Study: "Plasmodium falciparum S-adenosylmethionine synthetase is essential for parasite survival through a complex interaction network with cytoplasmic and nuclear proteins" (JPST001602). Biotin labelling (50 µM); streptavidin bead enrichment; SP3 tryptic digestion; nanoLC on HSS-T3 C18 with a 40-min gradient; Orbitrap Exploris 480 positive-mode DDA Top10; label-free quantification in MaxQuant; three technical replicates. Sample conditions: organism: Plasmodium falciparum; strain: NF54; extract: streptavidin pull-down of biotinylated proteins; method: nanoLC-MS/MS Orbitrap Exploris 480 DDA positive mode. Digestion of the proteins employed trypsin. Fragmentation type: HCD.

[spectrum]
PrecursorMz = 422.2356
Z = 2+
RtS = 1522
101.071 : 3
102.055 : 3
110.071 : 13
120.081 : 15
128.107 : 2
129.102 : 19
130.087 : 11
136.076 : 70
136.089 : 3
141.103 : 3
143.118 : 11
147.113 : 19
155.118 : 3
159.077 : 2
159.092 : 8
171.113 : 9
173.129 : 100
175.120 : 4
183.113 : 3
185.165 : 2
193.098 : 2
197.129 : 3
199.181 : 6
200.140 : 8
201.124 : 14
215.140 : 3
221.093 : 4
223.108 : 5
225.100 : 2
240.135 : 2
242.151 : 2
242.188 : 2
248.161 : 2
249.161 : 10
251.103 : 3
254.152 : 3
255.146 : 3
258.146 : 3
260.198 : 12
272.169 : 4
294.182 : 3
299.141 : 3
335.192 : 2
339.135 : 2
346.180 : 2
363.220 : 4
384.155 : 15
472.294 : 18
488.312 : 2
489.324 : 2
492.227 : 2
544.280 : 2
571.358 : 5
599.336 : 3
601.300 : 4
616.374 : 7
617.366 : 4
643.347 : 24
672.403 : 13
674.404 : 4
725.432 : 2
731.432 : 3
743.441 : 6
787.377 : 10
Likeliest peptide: SLGYYLK (80%); or another sequence or form (20%)
Observed mass: 842.457 Da
Marked peaks: 129.102 (y1-H2O), 130.087 (y1-NH3), 136.076 (Y immonium), 143.118 (LG-CO internal), 147.113 (y1), 171.113 (LG internal), 173.129 (a2), 183.113 (b2-H2O), 193.098 (GY-CO internal), 201.124 (b2), 221.093 (GY internal), 240.135 (b3-H2O), 242.188 (y2-H2O), 258.146 (b3), 260.198 (y2), 384.155 (GYY internal), 643.347 (y5)